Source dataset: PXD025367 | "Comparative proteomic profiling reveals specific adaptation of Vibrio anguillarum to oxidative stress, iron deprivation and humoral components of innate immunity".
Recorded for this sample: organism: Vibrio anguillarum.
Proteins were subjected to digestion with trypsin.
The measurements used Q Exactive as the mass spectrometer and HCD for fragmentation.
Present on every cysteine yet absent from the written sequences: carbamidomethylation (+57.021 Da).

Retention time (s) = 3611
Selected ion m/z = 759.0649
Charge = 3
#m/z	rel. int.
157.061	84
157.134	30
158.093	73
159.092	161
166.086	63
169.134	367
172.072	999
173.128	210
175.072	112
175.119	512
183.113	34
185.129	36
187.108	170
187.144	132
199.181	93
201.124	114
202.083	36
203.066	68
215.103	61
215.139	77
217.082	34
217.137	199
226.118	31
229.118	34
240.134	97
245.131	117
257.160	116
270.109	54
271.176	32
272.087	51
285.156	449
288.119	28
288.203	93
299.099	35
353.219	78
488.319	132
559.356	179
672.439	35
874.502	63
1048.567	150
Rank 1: GNLLADTIDNSISSDSLASLIR (prob. 90%)
Modifications: none; Calculated monoisotopic mass: 2274.1703 Da; Intensity explained: 72%; Bond coverage: 9 of 21; Measured neutral mass: 2274.173 Da; Order taken from the database: G1-N2, L4-I12, D15-S16, S19-L20
Marked peaks: 157.061 -> internal-SS-H2O, 157.134 -> internal-LA-CO, 158.093 -> y(1)-NH3, 172.072 -> b(2), 173.128 -> internal-SI-CO, 175.072 -> internal-SS, 175.119 -> y(1), 183.113 -> internal-SI-H2O, 185.129 -> internal-LA, 187.144 -> internal-TI-CO, 201.124 -> internal-SI, 202.083 -> internal-NS, 203.066 -> internal-SD, 215.139 -> internal-TI, 217.082 -> internal-DT, 229.118 -> internal-ID, 257.160 -> a(3), 270.109 -> internal-ADT-H2O, 271.176 -> y(2)-NH3, 285.156 -> b(3), 288.119 -> internal-ADT, 288.203 -> y(2), 488.319 -> y(4), 559.356 -> y(5), 672.439 -> y(6), 874.502 -> y(8), 1048.567 -> y(10)